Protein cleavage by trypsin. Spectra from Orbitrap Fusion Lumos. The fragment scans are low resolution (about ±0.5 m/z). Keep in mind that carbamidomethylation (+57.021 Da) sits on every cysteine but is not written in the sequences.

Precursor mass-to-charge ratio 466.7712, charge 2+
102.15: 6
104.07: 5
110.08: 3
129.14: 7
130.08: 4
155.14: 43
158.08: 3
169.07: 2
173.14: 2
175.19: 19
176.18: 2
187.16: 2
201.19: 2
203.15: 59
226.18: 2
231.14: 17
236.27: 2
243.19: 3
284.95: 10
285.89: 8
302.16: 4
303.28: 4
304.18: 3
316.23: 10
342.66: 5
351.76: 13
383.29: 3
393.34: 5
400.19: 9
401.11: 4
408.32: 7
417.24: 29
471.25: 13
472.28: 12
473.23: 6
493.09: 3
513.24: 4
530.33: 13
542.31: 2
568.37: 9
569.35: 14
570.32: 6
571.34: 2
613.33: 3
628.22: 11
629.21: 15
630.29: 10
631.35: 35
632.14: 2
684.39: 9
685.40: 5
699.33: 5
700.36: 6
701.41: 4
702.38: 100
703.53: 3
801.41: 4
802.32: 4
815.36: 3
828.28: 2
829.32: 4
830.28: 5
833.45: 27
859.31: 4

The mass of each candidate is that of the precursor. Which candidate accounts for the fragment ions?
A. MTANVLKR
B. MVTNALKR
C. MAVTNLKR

C, sequence MAVTNLKR. Matching b and y ions: 8 for A, 8 for B and 10 for C.

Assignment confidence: 0.95
Assignments: 158.08 y1-NH3, 175.19 y1, 203.15 b2, 302.16 b3, 316.23 y5^2, 530.33 y4, 631.35 y5, 801.41 y7